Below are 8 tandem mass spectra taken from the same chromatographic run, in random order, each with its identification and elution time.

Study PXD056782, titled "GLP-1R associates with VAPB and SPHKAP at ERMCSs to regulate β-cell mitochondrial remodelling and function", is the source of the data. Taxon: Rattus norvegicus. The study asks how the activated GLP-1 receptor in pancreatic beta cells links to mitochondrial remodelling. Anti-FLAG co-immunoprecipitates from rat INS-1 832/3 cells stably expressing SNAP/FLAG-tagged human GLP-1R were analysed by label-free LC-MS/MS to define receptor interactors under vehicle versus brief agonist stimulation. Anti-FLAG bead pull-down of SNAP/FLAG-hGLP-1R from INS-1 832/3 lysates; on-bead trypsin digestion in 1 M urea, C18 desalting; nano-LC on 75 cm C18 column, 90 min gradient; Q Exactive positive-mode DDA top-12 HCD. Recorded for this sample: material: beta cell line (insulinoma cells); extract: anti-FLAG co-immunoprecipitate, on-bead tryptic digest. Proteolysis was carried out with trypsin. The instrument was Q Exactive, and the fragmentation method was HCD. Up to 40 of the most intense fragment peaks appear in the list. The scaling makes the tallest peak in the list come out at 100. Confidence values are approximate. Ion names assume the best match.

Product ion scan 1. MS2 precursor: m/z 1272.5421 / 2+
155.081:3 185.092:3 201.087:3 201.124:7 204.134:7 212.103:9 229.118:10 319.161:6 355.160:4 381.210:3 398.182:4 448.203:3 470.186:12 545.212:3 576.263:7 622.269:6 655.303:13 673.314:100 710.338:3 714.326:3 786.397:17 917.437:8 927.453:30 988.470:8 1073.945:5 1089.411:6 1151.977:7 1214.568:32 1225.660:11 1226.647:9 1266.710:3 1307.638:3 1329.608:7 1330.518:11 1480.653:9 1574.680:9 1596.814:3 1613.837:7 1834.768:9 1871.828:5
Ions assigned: 204.134 is y2, 319.161 is y3, 448.203 is y4, 576.263 is y6, 673.314 is y7, 786.397 is y8, 917.437 is y9, 988.470 is y10, 1214.568 is y12, 1329.608 is y13, 1574.680 is y16, 1834.768 is y18, 155.081 is b2, 1330.518 is b13, 655.303 is y7-H2O, 622.269 is b6-NH3, 185.092 is PS internal, 201.087 is EA internal, 212.103 is PN internal, 355.160 is PGAE internal, 398.182 is PNW internal, 470.186 is PGAED internal
First choice: GPSPNWAMEGGMDPEAMLPGAEDGK (almost certain, 99%)
Eluted at 96.3 min

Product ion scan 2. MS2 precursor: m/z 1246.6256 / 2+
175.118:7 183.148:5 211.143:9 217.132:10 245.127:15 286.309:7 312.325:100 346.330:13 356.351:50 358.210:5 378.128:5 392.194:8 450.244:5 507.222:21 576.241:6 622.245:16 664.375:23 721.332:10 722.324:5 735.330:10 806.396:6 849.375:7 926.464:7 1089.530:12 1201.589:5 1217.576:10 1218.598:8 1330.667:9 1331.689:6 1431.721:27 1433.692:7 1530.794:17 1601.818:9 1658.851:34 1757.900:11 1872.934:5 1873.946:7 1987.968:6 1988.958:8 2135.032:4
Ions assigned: 175.118 is y1, 450.244 is y3, 664.375 is y5, 926.464 is y7, 1089.530 is y8, 1217.576 is y9, 1330.667 is y10, 1431.721 is y11, 1530.794 is y12, 1601.818 is y13, 1658.851 is y14, 1757.900 is y15, 1872.934 is y16, 1987.968 is y17, 2135.032 is y18, 211.143 is b2, 358.210 is b3, 735.330 is b6, 183.148 is a2, 217.132 is PF-CO internal, 245.127 is PF internal, 378.128 is FDD internal, 392.194 is PFF internal, 507.222 is PFFD internal, 622.245 is PFFDD internal, 1873.946 is y16 13C, 1988.958 is y17 13C
First choice: IPFFDDVGAVTLQYFDTLFQR (almost certain, 99%)
Eluted at 115.4 min

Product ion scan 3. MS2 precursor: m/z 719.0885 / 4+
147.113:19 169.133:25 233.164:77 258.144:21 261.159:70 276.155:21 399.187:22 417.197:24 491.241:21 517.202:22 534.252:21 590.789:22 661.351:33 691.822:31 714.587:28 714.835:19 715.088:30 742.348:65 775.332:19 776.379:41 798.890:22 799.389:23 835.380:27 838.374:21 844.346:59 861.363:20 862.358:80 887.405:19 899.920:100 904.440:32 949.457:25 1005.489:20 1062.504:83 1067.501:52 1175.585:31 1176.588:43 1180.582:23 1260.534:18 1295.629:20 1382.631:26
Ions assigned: 147.113 is y1, 276.155 is y2, 661.351 is y5, 776.379 is y6, 904.440 is y7, 1067.501 is y8, 534.252 is y8²⁺, 1180.582 is y9, 590.789 is y9²⁺, 1382.631 is y11, 691.822 is y11²⁺, 742.348 is y12²⁺, 798.890 is y13²⁺, 899.920 is y15²⁺, 949.457 is y16²⁺, 258.144 is y2-H2O, 887.405 is y7-NH3, 517.202 is b5-H2O, 775.332 is b7-NH3, 861.363 is b8-H2O, 862.358 is b8-NH3, 1260.534 is b12-NH3, 838.374 is b16-H2O²⁺, 714.587 is precursor-H2O⁴⁺, 714.835 is precursor-NH3⁴⁺, 399.187 is PVSD internal, 417.197 is SDLT internal, 715.088 is precursor-NH3⁴⁺ 13C, 799.389 is y13²⁺ 13C
First choice: QGFSDKESPVSDLTSDLYQDKQEEK (almost certain, 99%)
Likely also present: LFIGGLNTETNEK, 2+, precursor 718.38. Ions: 261.159 is b2, 835.380 is y7, 1005.489 is y9, 1062.504 is y10, 1175.585 is y11
Eluted at 73.2 min

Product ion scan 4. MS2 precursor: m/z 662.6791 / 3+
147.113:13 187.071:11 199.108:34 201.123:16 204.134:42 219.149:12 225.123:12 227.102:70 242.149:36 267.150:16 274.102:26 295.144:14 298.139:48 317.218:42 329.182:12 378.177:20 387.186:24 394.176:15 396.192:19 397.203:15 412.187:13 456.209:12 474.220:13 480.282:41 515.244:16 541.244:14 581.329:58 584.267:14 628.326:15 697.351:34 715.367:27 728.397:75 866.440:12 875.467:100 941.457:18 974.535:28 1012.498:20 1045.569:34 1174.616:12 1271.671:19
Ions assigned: 147.113 is y1, 204.134 is y2, 317.218 is y3, 480.282 is y4, 581.329 is y5, 728.397 is y6, 875.467 is y7, 974.535 is y8, 1045.569 is y9, 1174.616 is y10, 1271.671 is y11, 242.149 is b2, 329.182 is b3, 515.244 is b5, 628.326 is b6, 715.367 is b7, 941.457 is b9, 1012.498 is b10, 225.123 is b2-NH3, 697.351 is b7-H2O, 187.071 is GE internal, 199.108 is PE-CO internal, 201.123 is LS internal, 227.102 is PE internal, 267.150 is FF-CO internal, 274.102 is SGE internal, 295.144 is FF internal, 298.139 is PEA internal, 387.186 is SGEL internal, 394.176 is FTY-H2O internal, 396.192 is FFT internal, 412.187 is FTY internal
First choice: LQSGELSPEAVFFTYLGK (almost certain, 99%)
Eluted at 105.6 min

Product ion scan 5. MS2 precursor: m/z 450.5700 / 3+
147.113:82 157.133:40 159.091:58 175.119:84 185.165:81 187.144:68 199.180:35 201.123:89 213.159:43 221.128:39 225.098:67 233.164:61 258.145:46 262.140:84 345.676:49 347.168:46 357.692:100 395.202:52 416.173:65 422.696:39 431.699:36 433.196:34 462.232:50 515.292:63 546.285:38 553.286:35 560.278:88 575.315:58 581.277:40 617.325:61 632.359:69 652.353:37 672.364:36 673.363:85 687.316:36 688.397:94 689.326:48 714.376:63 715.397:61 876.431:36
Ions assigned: 147.113 is y1, 262.140 is y2, 632.359 is y6, 225.098 is b2, 395.202 is b4, 581.277 is b5, 431.699 is b8²⁺, 422.696 is b8-H2O²⁺, 553.286 is a5, 258.145 is SGL internal, 159.091 is imm(W)
First choice: HSGLWHSGLIDK (almost certain, 99%)
Eluted at 51.5 min

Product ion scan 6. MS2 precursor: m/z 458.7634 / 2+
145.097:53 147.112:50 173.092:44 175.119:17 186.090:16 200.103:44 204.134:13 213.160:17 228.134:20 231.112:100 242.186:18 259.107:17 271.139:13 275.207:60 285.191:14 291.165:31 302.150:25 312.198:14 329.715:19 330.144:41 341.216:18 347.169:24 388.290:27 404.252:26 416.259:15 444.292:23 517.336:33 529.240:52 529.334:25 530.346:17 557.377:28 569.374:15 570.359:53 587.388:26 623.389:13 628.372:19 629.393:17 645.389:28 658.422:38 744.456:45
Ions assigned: 147.112 is y1, 275.207 is y2, 388.290 is y3, 587.388 is y5, 658.422 is y6, 329.715 is y6²⁺, 259.107 is b2, 330.144 is b3, 529.240 is b5, 570.359 is y5-NH3, 231.112 is a2, 302.150 is a3, 200.103 is AQ internal, 242.186 is LK internal, 271.139 is AQA internal, 347.169 is FAQ internal
First choice: (-17.03)-QFAQALKK (highly likely, 90%)
Eluted at 57.4 min

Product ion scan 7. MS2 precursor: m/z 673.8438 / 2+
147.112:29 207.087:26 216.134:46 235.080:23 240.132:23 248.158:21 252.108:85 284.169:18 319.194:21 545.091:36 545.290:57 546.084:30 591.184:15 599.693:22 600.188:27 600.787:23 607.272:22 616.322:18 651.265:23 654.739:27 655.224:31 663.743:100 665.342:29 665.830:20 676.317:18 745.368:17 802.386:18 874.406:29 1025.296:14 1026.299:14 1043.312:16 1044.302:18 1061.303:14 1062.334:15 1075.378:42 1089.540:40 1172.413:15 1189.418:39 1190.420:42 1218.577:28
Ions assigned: 147.112 is y1, 248.158 is y2, 319.194 is y3, 545.290 is y5, 616.322 is y6, 745.368 is y7, 874.406 is y8, 1089.540 is y10, 1218.577 is y11, 802.386 is b7, 600.787 is b11²⁺, 240.132 is b2-H2O
First choice: KESKEEAPEATK (almost certain, 99%)
Eluted at 28.1 min

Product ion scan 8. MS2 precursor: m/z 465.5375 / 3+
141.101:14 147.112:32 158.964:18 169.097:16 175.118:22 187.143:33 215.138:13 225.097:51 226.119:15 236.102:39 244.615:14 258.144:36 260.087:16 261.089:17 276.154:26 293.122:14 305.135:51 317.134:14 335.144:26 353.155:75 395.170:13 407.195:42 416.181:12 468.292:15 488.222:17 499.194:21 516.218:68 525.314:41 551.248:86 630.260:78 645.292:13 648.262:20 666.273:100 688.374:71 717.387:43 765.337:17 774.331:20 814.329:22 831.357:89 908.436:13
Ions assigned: 147.112 is y1, 276.154 is y2, 407.195 is y3, 551.248 is y5, 666.273 is y6, 765.337 is y7, 225.097 is b2, 353.155 is b3, 516.218 is b4, 630.260 is b5, 258.144 is y2-H2O, 648.262 is y6-H2O, 335.144 is b3-H2O, 499.194 is b4-NH3, 488.222 is a4, 260.087 is DGS internal, 261.089 is ME internal
First choice: HSQYNVDGSMEK (almost certain, 99%)
Eluted at 39.3 min